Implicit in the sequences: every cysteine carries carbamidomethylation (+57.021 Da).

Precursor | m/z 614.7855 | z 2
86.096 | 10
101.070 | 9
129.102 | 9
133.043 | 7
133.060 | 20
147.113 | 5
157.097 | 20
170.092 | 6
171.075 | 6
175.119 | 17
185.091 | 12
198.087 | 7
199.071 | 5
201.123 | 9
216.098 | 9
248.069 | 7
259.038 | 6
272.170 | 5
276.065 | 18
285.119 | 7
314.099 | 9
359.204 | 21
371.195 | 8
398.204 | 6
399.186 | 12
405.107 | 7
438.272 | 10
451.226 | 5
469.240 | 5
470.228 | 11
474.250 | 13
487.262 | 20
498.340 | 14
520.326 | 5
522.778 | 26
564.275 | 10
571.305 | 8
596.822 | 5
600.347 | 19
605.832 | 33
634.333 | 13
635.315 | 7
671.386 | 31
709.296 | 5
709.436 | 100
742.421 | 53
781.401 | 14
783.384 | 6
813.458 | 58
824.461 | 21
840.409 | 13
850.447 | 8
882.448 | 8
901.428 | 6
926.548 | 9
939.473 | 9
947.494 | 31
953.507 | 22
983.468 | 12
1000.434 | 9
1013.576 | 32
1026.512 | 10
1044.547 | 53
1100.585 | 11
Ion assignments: 101.070 = imm Q, 175.119 = y(1), 359.204 = y(3), 487.262 = y(4), 634.333 = y(5), 781.401 = y(6), 882.448 = y(7), 939.473 = y(8), 1026.512 = y(9)
Call: DSSGTFFQPSR
Probability correct: 90%
Modifications: none; Formula: C53H77N15O19; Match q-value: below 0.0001; Protein match: Peptidase M16 middle/third domain-containing protein (TGME49_314850, S8GBT0); Position in protein: 746-756; Species: Toxoplasma gondii; Precursor neutral mass: 1227.556 Da; Stretches of unproven order: D1-S2, P9-S10

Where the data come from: Origin (species): Toxoplasma gondii ME49. The sample: strain: ME49; extract: in-gel tryptic digest. The enzyme used for digestion was trypsin. Spectrometer: Orbitrap Eclipse.